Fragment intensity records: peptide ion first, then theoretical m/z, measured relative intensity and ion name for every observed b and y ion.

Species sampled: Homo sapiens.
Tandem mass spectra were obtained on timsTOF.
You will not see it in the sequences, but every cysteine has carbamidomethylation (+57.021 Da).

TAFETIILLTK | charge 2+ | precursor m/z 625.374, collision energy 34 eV
320.160   73 (b3)
361.245   60 (y3)
449.203   53 (b4)
474.329   52 (y4)
550.251   43 (b5)
587.413   94 (y5)
700.497   39 (y6)
801.544   100 (y7)
930.587   65 (y8)
1077.655   55 (y9)

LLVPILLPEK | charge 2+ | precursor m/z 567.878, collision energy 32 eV
373.208   89 (y3)
423.297   100 (b4)
486.292   51 (y4)
536.381   13 (b5)
599.376   84 (y5)
712.460   58 (y6)
809.513   51 (y7)
908.582   49 (y8)

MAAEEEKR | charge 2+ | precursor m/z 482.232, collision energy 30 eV
303.214   75 (y2)
432.257   85 (y3)
561.299   100 (y4)
690.342   73 (y5)
761.379   74 (y6)
832.416   76 (y7)

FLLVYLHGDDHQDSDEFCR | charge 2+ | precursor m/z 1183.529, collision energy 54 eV
261.160   89 (b2)
473.312   43 (b4)
611.261   34 (y4)
636.376   42 (b5)
749.460   86 (b6)
813.320   40 (y6)
886.519   100 (b7)
1173.594   69 (b10)

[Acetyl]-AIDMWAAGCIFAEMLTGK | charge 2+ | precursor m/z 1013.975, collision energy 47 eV
342.166   92 (b3)
659.286   100 (b5)
678.349   65 (y6)
896.455   25 (y8)
1169.569   40 (y10)

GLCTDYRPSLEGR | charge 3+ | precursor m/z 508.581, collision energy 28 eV
489.262   48 (y8++)
546.775   82 (y9++)
561.299   14 (y5)
597.299   49 (y10++)
658.352   39 (y6)
677.314   100 (y11++)
866.383   26 (b7)

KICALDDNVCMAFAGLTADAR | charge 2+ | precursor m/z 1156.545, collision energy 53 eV
246.156   68 (y2)
402.217   54 (b3)
432.220   61 (y4)
533.268   69 (y5)
586.338   88 (b5)
701.365   63 (b6)
703.373   90 (y7)
774.410   38 (y8)
816.392   100 (b7)
921.479   8 (y9)
930.435   38 (b8)
992.516   12 (y10)
1029.503   76 (b9)
1123.556   16 (y11)
1189.534   59 (b10)
1283.587   61 (y12)
1391.612   48 (b12)
1496.698   64 (y14)